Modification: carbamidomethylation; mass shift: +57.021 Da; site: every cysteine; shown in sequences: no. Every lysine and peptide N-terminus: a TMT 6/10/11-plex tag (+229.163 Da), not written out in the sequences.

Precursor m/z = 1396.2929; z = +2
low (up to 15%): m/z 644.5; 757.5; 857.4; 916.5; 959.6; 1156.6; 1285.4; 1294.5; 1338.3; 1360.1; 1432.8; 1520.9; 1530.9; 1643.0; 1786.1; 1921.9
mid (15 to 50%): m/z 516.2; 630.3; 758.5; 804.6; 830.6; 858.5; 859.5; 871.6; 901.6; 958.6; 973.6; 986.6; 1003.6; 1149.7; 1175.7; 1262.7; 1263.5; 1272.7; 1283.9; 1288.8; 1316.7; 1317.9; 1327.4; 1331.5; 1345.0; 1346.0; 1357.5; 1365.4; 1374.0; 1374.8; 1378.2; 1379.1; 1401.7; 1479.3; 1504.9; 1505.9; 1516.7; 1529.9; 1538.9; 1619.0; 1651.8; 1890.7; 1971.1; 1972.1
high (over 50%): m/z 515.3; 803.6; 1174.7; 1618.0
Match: ILTSVDQYLELIGNSLPGTTAK, very likely, 90%
Molecular formula: C120[13C]8H213N27[15N]2O39; Monoisotopic mass: 2790.5785 Da; Error: -2.6 ppm; Bonds covered: 10 of 21; Protein: Protein Niban 2 (NIBAN2, Q96TA1); Observed mass: 2790.571 Da
Peak assignments: y6 at 803.6, y7 at 916.5, y8 at 1003.6, y10 at 1174.7, y13 at 1529.9, y14 at 1643.0, b4 at 644.5, b6 at 858.5, b7 at 986.6, b8 at 1149.7, b9 at 1262.7, b11 at 1504.9, b12 at 1618.0, y10-H2O at 1156.6, b16-H2O at 1971.1, a6 at 830.6, a7 at 958.6, y6 M+1 at 804.6, b6 M+1 at 859.5, y10 M+1 at 1175.7, b11 M+1 at 1505.9, y13 M+1 at 1530.9, b12 M+1 at 1619.0

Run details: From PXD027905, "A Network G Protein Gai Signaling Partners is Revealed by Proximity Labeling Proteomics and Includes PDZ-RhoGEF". Sample species: Homo sapiens. Digestion protease: trypsin. Fragmentation was carried out by CID, with Orbitrap Fusion as the instrument. The fragment scans are low resolution (about ±0.5 m/z).